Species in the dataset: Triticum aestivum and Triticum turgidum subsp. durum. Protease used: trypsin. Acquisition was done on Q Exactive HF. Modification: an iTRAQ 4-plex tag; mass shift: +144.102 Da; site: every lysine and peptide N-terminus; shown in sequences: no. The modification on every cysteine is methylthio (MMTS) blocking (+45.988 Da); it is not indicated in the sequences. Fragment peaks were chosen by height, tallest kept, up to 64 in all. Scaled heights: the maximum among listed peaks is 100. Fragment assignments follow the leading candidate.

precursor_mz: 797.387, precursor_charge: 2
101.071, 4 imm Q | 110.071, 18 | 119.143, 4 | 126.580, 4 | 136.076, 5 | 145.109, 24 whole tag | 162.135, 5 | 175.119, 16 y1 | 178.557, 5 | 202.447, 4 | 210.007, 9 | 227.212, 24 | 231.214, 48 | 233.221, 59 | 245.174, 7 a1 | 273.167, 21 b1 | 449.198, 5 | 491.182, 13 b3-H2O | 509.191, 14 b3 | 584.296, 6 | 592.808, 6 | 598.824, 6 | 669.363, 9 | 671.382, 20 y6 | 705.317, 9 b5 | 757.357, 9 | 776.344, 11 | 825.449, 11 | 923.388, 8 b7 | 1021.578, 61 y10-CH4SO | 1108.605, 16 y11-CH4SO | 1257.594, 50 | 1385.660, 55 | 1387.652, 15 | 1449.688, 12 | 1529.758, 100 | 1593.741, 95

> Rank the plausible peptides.
QCSPVAM[Oxidation]PQSLAR
P(correct): 99%

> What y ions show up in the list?
y1 and y6.

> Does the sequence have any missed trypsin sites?
Missed cleavages: none.

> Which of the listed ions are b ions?
b1, b3, b5 and b7.